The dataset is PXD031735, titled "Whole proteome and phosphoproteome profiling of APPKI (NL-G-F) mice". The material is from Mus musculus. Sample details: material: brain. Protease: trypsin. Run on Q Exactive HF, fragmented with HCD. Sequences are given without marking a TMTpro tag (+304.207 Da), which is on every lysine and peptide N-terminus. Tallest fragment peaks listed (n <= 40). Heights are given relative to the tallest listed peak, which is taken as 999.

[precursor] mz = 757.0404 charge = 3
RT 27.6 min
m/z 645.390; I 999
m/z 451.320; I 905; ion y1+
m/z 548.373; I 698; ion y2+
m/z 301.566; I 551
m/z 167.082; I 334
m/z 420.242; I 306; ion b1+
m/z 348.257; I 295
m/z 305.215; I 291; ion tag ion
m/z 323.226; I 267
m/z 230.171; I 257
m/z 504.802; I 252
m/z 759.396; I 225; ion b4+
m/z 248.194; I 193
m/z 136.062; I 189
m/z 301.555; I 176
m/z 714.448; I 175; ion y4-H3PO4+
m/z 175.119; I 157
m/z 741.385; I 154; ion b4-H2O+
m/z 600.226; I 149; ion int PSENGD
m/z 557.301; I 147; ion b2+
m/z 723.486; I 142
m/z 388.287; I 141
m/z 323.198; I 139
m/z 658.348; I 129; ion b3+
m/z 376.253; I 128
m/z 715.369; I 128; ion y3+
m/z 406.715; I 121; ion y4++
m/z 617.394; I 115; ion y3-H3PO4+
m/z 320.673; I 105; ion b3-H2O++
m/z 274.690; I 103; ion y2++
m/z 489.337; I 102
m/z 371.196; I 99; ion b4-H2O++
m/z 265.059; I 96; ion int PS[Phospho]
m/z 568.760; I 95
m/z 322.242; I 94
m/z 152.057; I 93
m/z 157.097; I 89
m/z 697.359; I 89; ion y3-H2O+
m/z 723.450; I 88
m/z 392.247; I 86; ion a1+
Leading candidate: DHTTPSENGDVPS[Phospho]PK [very strong, 99%]
Calculated mass: 2268.0921 Da
Precursor error: +3.2 ppm
Intensity explained: 46%
Backbone bonds with an ion: 8 of 14
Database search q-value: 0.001
Neutral mass: 2268.099 Da
Order taken from the database: P5-V11